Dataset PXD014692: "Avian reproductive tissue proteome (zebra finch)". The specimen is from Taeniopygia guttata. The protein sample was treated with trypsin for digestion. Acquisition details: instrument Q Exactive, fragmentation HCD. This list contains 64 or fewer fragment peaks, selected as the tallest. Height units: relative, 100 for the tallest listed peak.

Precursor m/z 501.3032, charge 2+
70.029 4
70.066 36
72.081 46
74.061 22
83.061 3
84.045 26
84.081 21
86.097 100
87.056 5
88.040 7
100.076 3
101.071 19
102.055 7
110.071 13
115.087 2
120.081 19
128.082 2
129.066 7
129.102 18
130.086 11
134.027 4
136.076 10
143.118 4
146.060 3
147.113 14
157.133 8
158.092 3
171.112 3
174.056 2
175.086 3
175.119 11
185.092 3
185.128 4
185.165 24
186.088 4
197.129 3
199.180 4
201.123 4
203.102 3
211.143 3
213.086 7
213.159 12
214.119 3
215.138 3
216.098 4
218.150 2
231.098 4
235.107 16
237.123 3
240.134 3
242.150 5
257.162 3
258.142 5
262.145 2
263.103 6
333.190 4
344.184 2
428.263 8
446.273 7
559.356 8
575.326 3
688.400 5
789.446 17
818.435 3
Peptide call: VLTEILASR
Match confidence: 0.99
Modifications: none | Formula: C44H80N12O14 | Calculated monoisotopic mass: 1000.5917 Da | Mass error: +0.2 ppm | Explained intensity: 49% | Taxon: Taeniopygia guttata | Neutral mass: 1000.592 Da
Fragment ions: 72.081 -> imm V, 74.061 -> imm T, 84.045 -> imm E-H2O, 86.097 -> imm L/I, 102.055 -> imm E, 158.092 -> y1-NH3, 175.119 -> y1, 185.165 -> a2, 213.159 -> b2, 333.190 -> y3, 344.184 -> internal LTE, 428.263 -> y4-H2O, 446.273 -> y4, 559.356 -> y5, 688.400 -> y6, 789.446 -> y7